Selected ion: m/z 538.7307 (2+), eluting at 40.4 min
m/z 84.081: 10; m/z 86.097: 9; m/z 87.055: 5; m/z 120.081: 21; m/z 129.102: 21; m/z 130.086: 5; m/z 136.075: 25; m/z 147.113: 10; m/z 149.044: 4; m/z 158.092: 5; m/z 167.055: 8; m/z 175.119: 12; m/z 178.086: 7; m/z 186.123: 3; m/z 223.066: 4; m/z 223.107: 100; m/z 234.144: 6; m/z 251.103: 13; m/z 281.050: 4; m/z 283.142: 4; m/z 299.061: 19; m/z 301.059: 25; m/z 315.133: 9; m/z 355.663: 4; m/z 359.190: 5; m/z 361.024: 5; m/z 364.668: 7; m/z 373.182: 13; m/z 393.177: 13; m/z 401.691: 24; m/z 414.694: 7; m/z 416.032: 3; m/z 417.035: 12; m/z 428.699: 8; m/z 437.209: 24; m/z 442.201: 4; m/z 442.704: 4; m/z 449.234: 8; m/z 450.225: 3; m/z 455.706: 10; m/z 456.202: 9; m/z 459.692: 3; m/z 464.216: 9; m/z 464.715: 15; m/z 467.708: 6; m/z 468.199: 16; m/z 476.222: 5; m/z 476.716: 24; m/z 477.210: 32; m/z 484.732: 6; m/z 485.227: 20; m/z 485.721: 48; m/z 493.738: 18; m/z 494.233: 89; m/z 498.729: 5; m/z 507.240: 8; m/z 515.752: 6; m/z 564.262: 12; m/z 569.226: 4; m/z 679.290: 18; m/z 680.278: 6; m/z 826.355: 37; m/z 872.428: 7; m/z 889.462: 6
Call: SYFDDSQSK, probability 99%
Modified residues: none; Elemental formula: C46H65N11O19; Mass error: +1.0 ppm; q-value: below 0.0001; From protein: RapK (BATR1942_00975, A0ABM5LTI6); Organism: Bacillus atrophaeus; Measured neutral mass: 1075.447 Da; Residues the ladder does not order: S1-Y2, S6-Q7
Peaks accounted for: y1 147.11 | y2 234.14 | y4 449.23 | y5 564.26 | y6 679.29 | y7 826.36 | b2 251.10 | y1-H2O 129.10 | y1-NH3 130.09 | a2 223.11 | Imm-K-NH3 84.08 | Imm-F 120.08 | Imm-Y 136.08

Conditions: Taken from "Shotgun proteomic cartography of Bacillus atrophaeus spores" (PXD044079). The sample was prepared from Bacillus atrophaeus ATCC 9372. Shotgun proteomics was used to catalogue the proteome of Bacillus atrophaeus spores, a biological indicator used to test decontamination procedures. Four spore protein samples were analysed. Experimental condition: strain: ATCC 9372; material: spores; extract: SDS-PAGE single band, trypsin digest. The protease here was trypsin. Note that the instrument was Q Exactive HF.